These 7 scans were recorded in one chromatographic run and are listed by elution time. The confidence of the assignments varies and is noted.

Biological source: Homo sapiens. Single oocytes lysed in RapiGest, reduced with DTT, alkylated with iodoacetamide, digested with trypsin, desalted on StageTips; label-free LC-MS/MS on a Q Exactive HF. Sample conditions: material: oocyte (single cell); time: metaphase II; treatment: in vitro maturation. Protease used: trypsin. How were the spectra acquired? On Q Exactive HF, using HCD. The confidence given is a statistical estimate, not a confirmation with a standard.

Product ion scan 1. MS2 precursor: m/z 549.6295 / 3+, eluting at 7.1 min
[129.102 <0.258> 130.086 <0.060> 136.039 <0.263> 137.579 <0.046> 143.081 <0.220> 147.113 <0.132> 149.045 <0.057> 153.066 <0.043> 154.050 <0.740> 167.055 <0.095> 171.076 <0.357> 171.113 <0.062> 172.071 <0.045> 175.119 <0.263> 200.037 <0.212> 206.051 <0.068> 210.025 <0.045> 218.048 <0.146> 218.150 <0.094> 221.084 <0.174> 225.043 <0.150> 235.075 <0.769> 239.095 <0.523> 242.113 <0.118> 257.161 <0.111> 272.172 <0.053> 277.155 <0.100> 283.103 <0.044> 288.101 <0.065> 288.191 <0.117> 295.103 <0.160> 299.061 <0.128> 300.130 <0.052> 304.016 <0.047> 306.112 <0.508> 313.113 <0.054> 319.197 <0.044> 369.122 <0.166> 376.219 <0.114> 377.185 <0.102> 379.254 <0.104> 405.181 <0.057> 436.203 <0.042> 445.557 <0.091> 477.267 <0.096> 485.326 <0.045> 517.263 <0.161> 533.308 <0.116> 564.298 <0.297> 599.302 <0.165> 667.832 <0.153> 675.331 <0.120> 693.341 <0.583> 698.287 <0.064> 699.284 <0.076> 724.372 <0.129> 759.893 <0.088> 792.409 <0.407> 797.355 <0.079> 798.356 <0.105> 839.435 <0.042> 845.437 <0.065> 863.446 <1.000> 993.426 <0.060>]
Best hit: KALHSDRPPSASQPR, 0.90
Protein match: von Willebrand factor A domain-containing protein 5A (VWA5A, O00534)
Taxon: Homo sapiens
Order taken from the database: S5-R7, P8-Q13
Fragment annotation:
[129.102 <0.258>(unknown) 130.086 <0.060>(unknown) 136.039 <0.263>(unknown) 137.579 <0.046>(unknown) 143.081 <0.220>(unknown) 147.113 <0.132>(unknown) 149.045 <0.057>(unknown) 153.066 <0.043>(unknown) 154.050 <0.740>(unknown) 167.055 <0.095>(unknown) 171.076 <0.357>(unknown) 171.113 <0.062>(unknown) 172.071 <0.045>(unknown) 175.119 <0.263>(y1) 200.037 <0.212>(unknown) 206.051 <0.068>(unknown) 210.025 <0.045>(unknown) 218.048 <0.146>(unknown) 218.150 <0.094>(unknown) 221.084 <0.174>(unknown) 225.043 <0.150>(unknown) 235.075 <0.769>(unknown) 239.095 <0.523>(unknown) 242.113 <0.118>(unknown) 257.161 <0.111>(unknown) 272.172 <0.053>(y2) 277.155 <0.100>(unknown) 283.103 <0.044>(unknown) 288.101 <0.065>(unknown) 288.191 <0.117>(unknown) 295.103 <0.160>(unknown) 299.061 <0.128>(unknown) 300.130 <0.052>(unknown) 304.016 <0.047>(unknown) 306.112 <0.508>(unknown) 313.113 <0.054>(unknown) 319.197 <0.044>(unknown) 369.122 <0.166>(unknown) 376.219 <0.114>(unknown) 377.185 <0.102>(unknown) 379.254 <0.104>(unknown) 405.181 <0.057>(unknown) 436.203 <0.042>(unknown) 445.557 <0.091>(y12+++) 477.267 <0.096>(unknown) 485.326 <0.045>(unknown) 517.263 <0.161>(unknown) 533.308 <0.116>(unknown) 564.298 <0.297>(unknown) 599.302 <0.165>(y11++) 667.832 <0.153>(y12++) 675.331 <0.120>(unknown) 693.341 <0.583>(unknown) 698.287 <0.064>(unknown) 699.284 <0.076>(unknown) 724.372 <0.129>(y13++) 759.893 <0.088>(y14++) 792.409 <0.407>(unknown) 797.355 <0.079>(unknown) 798.356 <0.105>(unknown) 839.435 <0.042>(y8) 845.437 <0.065>(unknown) 863.446 <1.000>(unknown) 993.426 <0.060>(unknown)]

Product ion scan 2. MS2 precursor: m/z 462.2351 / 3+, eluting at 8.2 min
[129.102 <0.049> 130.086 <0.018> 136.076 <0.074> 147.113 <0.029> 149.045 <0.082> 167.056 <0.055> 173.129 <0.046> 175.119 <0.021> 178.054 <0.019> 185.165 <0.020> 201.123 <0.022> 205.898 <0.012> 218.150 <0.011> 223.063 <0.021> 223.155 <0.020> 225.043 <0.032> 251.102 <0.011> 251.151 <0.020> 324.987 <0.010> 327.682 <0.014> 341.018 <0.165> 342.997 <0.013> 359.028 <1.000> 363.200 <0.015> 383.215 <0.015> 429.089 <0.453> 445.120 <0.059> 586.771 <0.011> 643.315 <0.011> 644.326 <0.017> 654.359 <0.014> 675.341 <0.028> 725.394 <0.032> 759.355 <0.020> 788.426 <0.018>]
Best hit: VINDKHDDVMAK, 0.90
Protein match: 26S proteasome non-ATPase regulatory subunit 1 (PSMD1, Q99460)
Taxon: Homo sapiens
Order taken from the database: N3-M10
Fragment annotation:
[129.102 <0.049>(y1-H2O) 130.086 <0.018>(y1-NH3) 136.076 <0.074>(unknown) 147.113 <0.029>(y1) 149.045 <0.082>(unknown) 167.056 <0.055>(unknown) 173.129 <0.046>(unknown) 175.119 <0.021>(unknown) 178.054 <0.019>(unknown) 185.165 <0.020>(a2) 201.123 <0.022>(y2-NH3) 205.898 <0.012>(unknown) 218.150 <0.011>(y2) 223.063 <0.021>(unknown) 223.155 <0.020>(unknown) 225.043 <0.032>(unknown) 251.102 <0.011>(unknown) 251.151 <0.020>(unknown) 324.987 <0.010>(unknown) 327.682 <0.014>(unknown) 341.018 <0.165>(unknown) 342.997 <0.013>(unknown) 359.028 <1.000>(unknown) 363.200 <0.015>(unknown) 383.215 <0.015>(unknown) 429.089 <0.453>(unknown) 445.120 <0.059>(unknown) 586.771 <0.011>(y10++) 643.315 <0.011>(y11++) 644.326 <0.017>(unknown) 654.359 <0.014>(unknown) 675.341 <0.028>(unknown) 725.394 <0.032>(unknown) 759.355 <0.020>(unknown) 788.426 <0.018>(unknown)]

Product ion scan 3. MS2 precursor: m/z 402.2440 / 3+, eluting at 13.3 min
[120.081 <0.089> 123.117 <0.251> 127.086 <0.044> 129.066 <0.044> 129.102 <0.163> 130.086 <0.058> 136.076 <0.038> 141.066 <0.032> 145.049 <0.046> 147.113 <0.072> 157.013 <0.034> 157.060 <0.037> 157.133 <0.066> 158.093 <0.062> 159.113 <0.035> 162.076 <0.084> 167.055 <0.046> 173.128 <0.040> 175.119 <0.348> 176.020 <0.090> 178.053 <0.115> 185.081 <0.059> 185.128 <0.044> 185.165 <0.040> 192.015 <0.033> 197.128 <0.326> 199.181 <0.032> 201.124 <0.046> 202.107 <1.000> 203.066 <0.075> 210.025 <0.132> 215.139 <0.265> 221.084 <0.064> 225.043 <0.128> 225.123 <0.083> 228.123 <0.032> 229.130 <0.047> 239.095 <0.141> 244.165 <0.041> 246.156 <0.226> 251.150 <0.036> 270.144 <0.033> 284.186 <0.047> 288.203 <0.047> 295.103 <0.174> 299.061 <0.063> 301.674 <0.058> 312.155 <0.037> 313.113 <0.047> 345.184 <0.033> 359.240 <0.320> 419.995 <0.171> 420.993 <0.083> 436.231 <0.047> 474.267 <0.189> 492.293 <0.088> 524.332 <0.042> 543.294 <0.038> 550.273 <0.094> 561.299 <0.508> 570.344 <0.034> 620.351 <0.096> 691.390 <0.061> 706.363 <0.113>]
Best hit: NKDPILHVLR, 0.55 / other, 0.45
Fragment annotation:
[120.081 <0.089>(unknown) 123.117 <0.251>(unknown) 127.086 <0.044>(unknown) 129.066 <0.044>(unknown) 129.102 <0.163>(unknown) 130.086 <0.058>(unknown) 136.076 <0.038>(unknown) 141.066 <0.032>(unknown) 145.049 <0.046>(unknown) 147.113 <0.072>(unknown) 157.013 <0.034>(unknown) 157.060 <0.037>(unknown) 157.133 <0.066>(unknown) 158.093 <0.062>(y1-NH3) 159.113 <0.035>(unknown) 162.076 <0.084>(unknown) 167.055 <0.046>(unknown) 173.128 <0.040>(unknown) 175.119 <0.348>(y1) 176.020 <0.090>(unknown) 178.053 <0.115>(unknown) 185.081 <0.059>(unknown) 185.128 <0.044>(unknown) 185.165 <0.040>(unknown) 192.015 <0.033>(unknown) 197.128 <0.326>(unknown) 199.181 <0.032>(unknown) 201.124 <0.046>(unknown) 202.107 <1.000>(unknown) 203.066 <0.075>(unknown) 210.025 <0.132>(unknown) 215.139 <0.265>(unknown) 221.084 <0.064>(unknown) 225.043 <0.128>(unknown) 225.123 <0.083>(unknown) 228.123 <0.032>(unknown) 229.130 <0.047>(unknown) 239.095 <0.141>(unknown) 244.165 <0.041>(unknown) 246.156 <0.226>(unknown) 251.150 <0.036>(unknown) 270.144 <0.033>(unknown) 284.186 <0.047>(unknown) 288.203 <0.047>(y2) 295.103 <0.174>(unknown) 299.061 <0.063>(unknown) 301.674 <0.058>(unknown) 312.155 <0.037>(unknown) 313.113 <0.047>(unknown) 345.184 <0.033>(unknown) 359.240 <0.320>(unknown) 419.995 <0.171>(unknown) 420.993 <0.083>(unknown) 436.231 <0.047>(unknown) 474.267 <0.189>(unknown) 492.293 <0.088>(unknown) 524.332 <0.042>(y4) 543.294 <0.038>(unknown) 550.273 <0.094>(unknown) 561.299 <0.508>(unknown) 570.344 <0.034>(unknown) 620.351 <0.096>(unknown) 691.390 <0.061>(unknown) 706.363 <0.113>(unknown)]

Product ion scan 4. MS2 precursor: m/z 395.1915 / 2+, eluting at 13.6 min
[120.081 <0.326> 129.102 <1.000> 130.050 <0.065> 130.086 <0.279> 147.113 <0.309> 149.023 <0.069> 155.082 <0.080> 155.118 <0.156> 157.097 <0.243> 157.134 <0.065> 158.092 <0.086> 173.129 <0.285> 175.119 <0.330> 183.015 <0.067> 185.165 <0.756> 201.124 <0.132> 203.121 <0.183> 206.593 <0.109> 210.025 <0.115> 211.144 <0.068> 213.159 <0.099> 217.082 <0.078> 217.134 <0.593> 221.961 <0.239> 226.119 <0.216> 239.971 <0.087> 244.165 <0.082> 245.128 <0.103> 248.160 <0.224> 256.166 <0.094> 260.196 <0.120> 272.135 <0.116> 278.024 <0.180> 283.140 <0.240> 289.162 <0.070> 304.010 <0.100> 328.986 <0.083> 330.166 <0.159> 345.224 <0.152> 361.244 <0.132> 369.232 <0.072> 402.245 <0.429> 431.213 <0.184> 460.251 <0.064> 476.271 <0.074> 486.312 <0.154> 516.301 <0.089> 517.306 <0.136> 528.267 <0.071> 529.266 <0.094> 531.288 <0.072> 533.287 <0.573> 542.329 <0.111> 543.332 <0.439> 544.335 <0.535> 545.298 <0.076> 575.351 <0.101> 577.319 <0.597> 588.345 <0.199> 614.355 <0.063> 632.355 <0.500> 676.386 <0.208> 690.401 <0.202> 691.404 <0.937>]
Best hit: (+42.01)-SEADGLR, 0.90
Protein match: Adipocyte plasma membrane-associated protein (APMAP, Q9HDC9)
Taxon: Homo sapiens
Order taken from the database: G5-L6
Fragment annotation:
[120.081 <0.326>(unknown) 129.102 <1.000>(unknown) 130.050 <0.065>(b1) 130.086 <0.279>(unknown) 147.113 <0.309>(unknown) 149.023 <0.069>(unknown) 155.082 <0.080>(unknown) 155.118 <0.156>(unknown) 157.097 <0.243>(unknown) 157.134 <0.065>(unknown) 158.092 <0.086>(y1-NH3) 173.129 <0.285>(unknown) 175.119 <0.330>(y1) 183.015 <0.067>(unknown) 185.165 <0.756>(unknown) 201.124 <0.132>(unknown) 203.121 <0.183>(unknown) 206.593 <0.109>(unknown) 210.025 <0.115>(unknown) 211.144 <0.068>(unknown) 213.159 <0.099>(unknown) 217.082 <0.078>(unknown) 217.134 <0.593>(unknown) 221.961 <0.239>(unknown) 226.119 <0.216>(unknown) 239.971 <0.087>(unknown) 244.165 <0.082>(unknown) 245.128 <0.103>(unknown) 248.160 <0.224>(unknown) 256.166 <0.094>(unknown) 260.196 <0.120>(unknown) 272.135 <0.116>(unknown) 278.024 <0.180>(unknown) 283.140 <0.240>(unknown) 289.162 <0.070>(unknown) 304.010 <0.100>(unknown) 328.986 <0.083>(unknown) 330.166 <0.159>(unknown) 345.224 <0.152>(y3) 361.244 <0.132>(unknown) 369.232 <0.072>(unknown) 402.245 <0.429>(unknown) 431.213 <0.184>(unknown) 460.251 <0.064>(y4) 476.271 <0.074>(unknown) 486.312 <0.154>(unknown) 516.301 <0.089>(unknown) 517.306 <0.136>(unknown) 528.267 <0.071>(unknown) 529.266 <0.094>(unknown) 531.288 <0.072>(y5) 533.287 <0.573>(unknown) 542.329 <0.111>(unknown) 543.332 <0.439>(unknown) 544.335 <0.535>(unknown) 545.298 <0.076>(unknown) 575.351 <0.101>(unknown) 577.319 <0.597>(unknown) 588.345 <0.199>(unknown) 614.355 <0.063>(unknown) 632.355 <0.500>(unknown) 676.386 <0.208>(unknown) 690.401 <0.202>(unknown) 691.404 <0.937>(unknown)]

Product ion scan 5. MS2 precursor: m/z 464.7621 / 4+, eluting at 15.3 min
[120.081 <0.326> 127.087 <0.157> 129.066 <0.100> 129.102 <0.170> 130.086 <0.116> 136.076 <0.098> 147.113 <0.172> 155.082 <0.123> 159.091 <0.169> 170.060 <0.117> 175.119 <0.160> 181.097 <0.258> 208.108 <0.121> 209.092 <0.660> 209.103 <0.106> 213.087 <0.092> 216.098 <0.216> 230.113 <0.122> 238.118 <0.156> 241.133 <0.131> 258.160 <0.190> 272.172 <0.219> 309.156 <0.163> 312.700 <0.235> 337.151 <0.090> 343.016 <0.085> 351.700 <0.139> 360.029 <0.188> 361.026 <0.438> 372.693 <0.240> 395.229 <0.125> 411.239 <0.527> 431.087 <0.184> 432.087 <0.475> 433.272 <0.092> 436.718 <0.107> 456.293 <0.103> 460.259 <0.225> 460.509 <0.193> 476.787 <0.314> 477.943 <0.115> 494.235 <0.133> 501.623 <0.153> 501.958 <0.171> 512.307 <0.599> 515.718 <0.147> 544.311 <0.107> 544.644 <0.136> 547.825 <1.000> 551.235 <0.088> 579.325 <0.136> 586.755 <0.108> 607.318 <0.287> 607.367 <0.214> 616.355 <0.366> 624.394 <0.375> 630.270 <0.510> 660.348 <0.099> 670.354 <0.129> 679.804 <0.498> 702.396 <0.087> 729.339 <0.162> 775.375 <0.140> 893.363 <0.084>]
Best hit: QPGAASLHAASAAVPVRPR, 0.99
Protein match: Cyclin-I2 (CCNI2, Q6ZMN8)
Taxon: Homo sapiens
Order taken from the database: Q1-P2, G3-A4, S6-L7, A12-V14, P15-R17
Fragment annotation:
[120.081 <0.326>(unknown) 127.087 <0.157>(PG-CO internal) 129.066 <0.100>(GA internal) 129.102 <0.170>(unknown) 130.086 <0.116>(unknown) 136.076 <0.098>(unknown) 147.113 <0.172>(unknown) 155.082 <0.123>(PG internal) 159.091 <0.169>(unknown) 170.060 <0.117>(unknown) 175.119 <0.160>(y1) 181.097 <0.258>(unknown) 208.108 <0.121>(b2-H2O) 209.092 <0.660>(b2-NH3) 209.103 <0.106>(HA internal) 213.087 <0.092>(unknown) 216.098 <0.216>(unknown) 230.113 <0.122>(AAS internal) 238.118 <0.156>(unknown) 241.133 <0.131>(unknown) 258.160 <0.190>(unknown) 272.172 <0.219>(y2) 309.156 <0.163>(unknown) 312.700 <0.235>(y5++) 337.151 <0.090>(b4-NH3) 343.016 <0.085>(unknown) 351.700 <0.139>(unknown) 360.029 <0.188>(unknown) 361.026 <0.438>(unknown) 372.693 <0.240>(b8-H2O++) 395.229 <0.125>(unknown) 411.239 <0.527>(y12+++) 431.087 <0.184>(unknown) 432.087 <0.475>(unknown) 433.272 <0.092>(y8++) 436.718 <0.107>(unknown) 456.293 <0.103>(unknown) 460.259 <0.225>(precursor-H2O++++) 460.509 <0.193>(precursor-NH3++++) 476.787 <0.314>(y9++) 477.943 <0.115>(y14+++) 494.235 <0.133>(b6-H2O) 501.623 <0.153>(y15+++) 501.958 <0.171>(y15+++ M+1) 512.307 <0.599>(y10++) 515.718 <0.147>(unknown) 544.311 <0.107>(y17+++) 544.644 <0.136>(y17+++ M+1) 547.825 <1.000>(y11++) 551.235 <0.088>(unknown) 579.325 <0.136>(unknown) 586.755 <0.108>(unknown) 607.318 <0.287>(b7-H2O) 607.367 <0.214>(y5-NH3) 616.355 <0.366>(y12++) 624.394 <0.375>(y5) 630.270 <0.510>(unknown) 660.348 <0.099>(unknown) 670.354 <0.129>(unknown) 679.804 <0.498>(unknown) 702.396 <0.087>(unknown) 729.339 <0.162>(unknown) 775.375 <0.140>(unknown) 893.363 <0.084>(unknown)]

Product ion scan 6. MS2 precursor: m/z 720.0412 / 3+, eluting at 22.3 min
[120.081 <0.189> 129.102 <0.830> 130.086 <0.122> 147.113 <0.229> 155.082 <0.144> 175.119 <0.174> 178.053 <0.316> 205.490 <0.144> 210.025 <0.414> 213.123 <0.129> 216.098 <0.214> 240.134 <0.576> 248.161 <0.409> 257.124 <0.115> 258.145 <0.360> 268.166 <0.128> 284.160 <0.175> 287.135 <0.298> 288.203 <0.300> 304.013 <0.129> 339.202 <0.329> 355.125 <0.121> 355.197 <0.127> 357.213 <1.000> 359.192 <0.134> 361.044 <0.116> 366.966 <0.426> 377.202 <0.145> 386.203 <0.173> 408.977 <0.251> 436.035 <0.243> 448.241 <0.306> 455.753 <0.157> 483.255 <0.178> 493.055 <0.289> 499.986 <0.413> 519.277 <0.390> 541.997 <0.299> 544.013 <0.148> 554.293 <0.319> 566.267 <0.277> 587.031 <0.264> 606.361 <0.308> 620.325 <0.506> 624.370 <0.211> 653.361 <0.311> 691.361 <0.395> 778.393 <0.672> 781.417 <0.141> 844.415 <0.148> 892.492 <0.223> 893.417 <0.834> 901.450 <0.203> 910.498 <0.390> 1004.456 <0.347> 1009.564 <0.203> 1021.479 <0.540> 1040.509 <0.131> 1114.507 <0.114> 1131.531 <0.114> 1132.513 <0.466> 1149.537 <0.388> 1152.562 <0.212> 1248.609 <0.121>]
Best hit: EKVPGISQAVQQDSATAAETK, 0.99
Protein match: NACHT, LRR and PYD domains-containing protein 5 (NLRP5, P59047)
Taxon: Homo sapiens
Order taken from the database: E1-K2, P4-I6, S7-A9
Fragment annotation:
[120.081 <0.189>(unknown) 129.102 <0.830>(y1-H2O) 130.086 <0.122>(y1-NH3) 147.113 <0.229>(y1) 155.082 <0.144>(PG internal) 175.119 <0.174>(unknown) 178.053 <0.316>(unknown) 205.490 <0.144>(unknown) 210.025 <0.414>(unknown) 213.123 <0.129>(unknown) 216.098 <0.214>(SQ internal) 240.134 <0.576>(b2-H2O) 248.161 <0.409>(y2) 257.124 <0.115>(QQ internal) 258.145 <0.360>(b2) 268.166 <0.128>(PGI internal) 284.160 <0.175>(unknown) 287.135 <0.298>(SQA internal) 288.203 <0.300>(unknown) 304.013 <0.129>(unknown) 339.202 <0.329>(b3-H2O) 355.125 <0.121>(unknown) 355.197 <0.127>(PGIS internal) 357.213 <1.000>(b3) 359.192 <0.134>(y3-H2O) 361.044 <0.116>(unknown) 366.966 <0.426>(unknown) 377.202 <0.145>(y3) 386.203 <0.173>(GISQ internal) 408.977 <0.251>(unknown) 436.035 <0.243>(unknown) 448.241 <0.306>(y4) 455.753 <0.157>(b9++) 483.255 <0.178>(PGISQ internal) 493.055 <0.289>(unknown) 499.986 <0.413>(unknown) 519.277 <0.390>(y5) 541.997 <0.299>(unknown) 544.013 <0.148>(unknown) 554.293 <0.319>(PGISQA internal) 566.267 <0.277>(y11-H2O++) 587.031 <0.264>(unknown) 606.361 <0.308>(b6-H2O) 620.325 <0.506>(y6) 624.370 <0.211>(b6) 653.361 <0.311>(unknown) 691.361 <0.395>(y7) 778.393 <0.672>(y8) 781.417 <0.141>(unknown) 844.415 <0.148>(y17-NH3++) 892.492 <0.223>(b9-H2O) 893.417 <0.834>(y9) 901.450 <0.203>(y18++) 910.498 <0.390>(b9) 1004.456 <0.347>(y10-NH3) 1009.564 <0.203>(b10) 1021.479 <0.540>(y10) 1040.509 <0.131>(unknown) 1114.507 <0.114>(unknown) 1131.531 <0.114>(y11-H2O) 1132.513 <0.466>(y11-NH3) 1149.537 <0.388>(y11) 1152.562 <0.212>(unknown) 1248.609 <0.121>(y12)]

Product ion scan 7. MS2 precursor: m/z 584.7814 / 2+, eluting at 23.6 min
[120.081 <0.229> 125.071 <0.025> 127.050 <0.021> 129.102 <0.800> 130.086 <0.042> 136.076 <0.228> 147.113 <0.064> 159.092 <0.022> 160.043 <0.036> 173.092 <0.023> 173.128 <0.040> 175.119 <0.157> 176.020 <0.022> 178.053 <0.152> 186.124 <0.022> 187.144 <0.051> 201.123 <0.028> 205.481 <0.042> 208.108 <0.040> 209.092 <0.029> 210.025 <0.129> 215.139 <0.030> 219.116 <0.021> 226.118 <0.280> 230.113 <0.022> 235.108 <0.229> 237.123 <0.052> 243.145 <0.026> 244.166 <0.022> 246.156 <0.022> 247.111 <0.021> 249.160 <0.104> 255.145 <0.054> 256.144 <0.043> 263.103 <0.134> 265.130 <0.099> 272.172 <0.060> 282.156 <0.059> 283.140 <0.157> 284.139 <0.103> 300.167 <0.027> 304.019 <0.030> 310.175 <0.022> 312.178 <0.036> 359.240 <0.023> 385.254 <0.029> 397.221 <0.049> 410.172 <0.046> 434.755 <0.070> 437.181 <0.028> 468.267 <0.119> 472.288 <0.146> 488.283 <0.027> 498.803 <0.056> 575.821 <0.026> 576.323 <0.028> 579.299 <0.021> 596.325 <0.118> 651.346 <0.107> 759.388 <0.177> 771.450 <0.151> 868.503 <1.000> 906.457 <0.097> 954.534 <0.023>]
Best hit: DFFYQGVHR, 0.99
Protein match: NACHT, LRR and PYD domains-containing protein 8 (NLRP8, Q86W28)
Taxon: Homo sapiens
Order taken from the database: D1-F2, G6-V7
Fragment annotation:
[120.081 <0.229>(immonium F) 125.071 <0.025>(unknown) 127.050 <0.021>(unknown) 129.102 <0.800>(unknown) 130.086 <0.042>(unknown) 136.076 <0.228>(immonium Y) 147.113 <0.064>(unknown) 159.092 <0.022>(unknown) 160.043 <0.036>(unknown) 173.092 <0.023>(unknown) 173.128 <0.040>(unknown) 175.119 <0.157>(y1) 176.020 <0.022>(unknown) 178.053 <0.152>(unknown) 186.124 <0.022>(unknown) 187.144 <0.051>(unknown) 201.123 <0.028>(unknown) 205.481 <0.042>(unknown) 208.108 <0.040>(unknown) 209.092 <0.029>(unknown) 210.025 <0.129>(unknown) 215.139 <0.030>(unknown) 219.116 <0.021>(unknown) 226.118 <0.280>(unknown) 230.113 <0.022>(unknown) 235.108 <0.229>(a2) 237.123 <0.052>(unknown) 243.145 <0.026>(unknown) 244.166 <0.022>(unknown) 246.156 <0.022>(unknown) 247.111 <0.021>(unknown) 249.160 <0.104>(unknown) 255.145 <0.054>(unknown) 256.144 <0.043>(unknown) 263.103 <0.134>(b2) 265.130 <0.099>(unknown) 272.172 <0.060>(unknown) 282.156 <0.059>(unknown) 283.140 <0.157>(unknown) 284.139 <0.103>(unknown) 300.167 <0.027>(unknown) 304.019 <0.030>(unknown) 310.175 <0.022>(unknown) 312.178 <0.036>(y2) 359.240 <0.023>(unknown) 385.254 <0.029>(unknown) 397.221 <0.049>(unknown) 410.172 <0.046>(b3) 434.755 <0.070>(unknown) 437.181 <0.028>(unknown) 468.267 <0.119>(y4) 472.288 <0.146>(unknown) 488.283 <0.027>(unknown) 498.803 <0.056>(unknown) 575.821 <0.026>(unknown) 576.323 <0.028>(unknown) 579.299 <0.021>(y5-NH3) 596.325 <0.118>(y5) 651.346 <0.107>(unknown) 759.388 <0.177>(y6) 771.450 <0.151>(unknown) 868.503 <1.000>(unknown) 906.457 <0.097>(y7) 954.534 <0.023>(unknown)]